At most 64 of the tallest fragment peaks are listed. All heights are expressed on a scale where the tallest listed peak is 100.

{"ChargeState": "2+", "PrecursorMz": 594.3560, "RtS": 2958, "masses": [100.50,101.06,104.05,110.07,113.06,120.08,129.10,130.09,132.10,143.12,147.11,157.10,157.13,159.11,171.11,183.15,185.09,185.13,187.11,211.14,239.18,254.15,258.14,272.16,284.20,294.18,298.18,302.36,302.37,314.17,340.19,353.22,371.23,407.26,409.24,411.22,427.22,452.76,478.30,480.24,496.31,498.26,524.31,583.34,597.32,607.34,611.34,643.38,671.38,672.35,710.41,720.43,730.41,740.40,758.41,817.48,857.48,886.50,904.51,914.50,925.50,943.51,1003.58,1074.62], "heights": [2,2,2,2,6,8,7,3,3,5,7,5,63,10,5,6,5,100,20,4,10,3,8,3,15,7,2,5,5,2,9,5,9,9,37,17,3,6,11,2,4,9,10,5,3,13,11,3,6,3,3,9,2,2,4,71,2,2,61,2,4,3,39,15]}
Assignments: 147.11 y1 | 294.18 y2 | 407.26 y3 | 478.30 y4 | 607.34 y5 | 720.43 y6 | 817.48 y7 | 409.24 y7++ | 904.51 y8 | 452.76 y8++ | 1003.58 y9 | 1074.62 y10 | 185.13 b2 | 284.20 b3 | 371.23 b4 | 710.41 b7 | 129.10 y1-H2O | 130.09 y1-NH3 | 886.50 y8-H2O | 353.22 b4-H2O | 157.13 a2 | 143.12 internal-AV-CO | 157.10 internal-SP-CO | 159.11 internal-VS-CO | 171.11 internal-AV | 183.15 internal-PL-CO | 185.09 internal-SP | 187.11 internal-VS | 211.14 internal-PL | 258.14 internal-AVS | 298.18 internal-SPL | 314.17 internal-LEA | 340.19 internal-PLE | 411.22 internal-PLEA | 427.22 internal-SPLE | 524.31 internal-PLEAL | 671.38 internal-PLEALF | 120.08 F immonium
Leading candidate: LAVSPLEALFK [99%]
Modifications: none
Chemical formula: C57H94N12O15
Mass error: +1.1 ppm
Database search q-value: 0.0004
Observed mass: 1186.697 Da
Order not fixed by the main ion series: none

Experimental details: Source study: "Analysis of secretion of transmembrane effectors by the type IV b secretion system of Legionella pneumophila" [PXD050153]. Sample from Legionella pneumophila. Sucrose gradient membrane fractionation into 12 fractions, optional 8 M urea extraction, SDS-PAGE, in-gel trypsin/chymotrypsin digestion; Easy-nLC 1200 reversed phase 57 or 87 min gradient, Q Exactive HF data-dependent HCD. Digestion of the proteins employed trypsin. The data were collected using HCD fragmentation.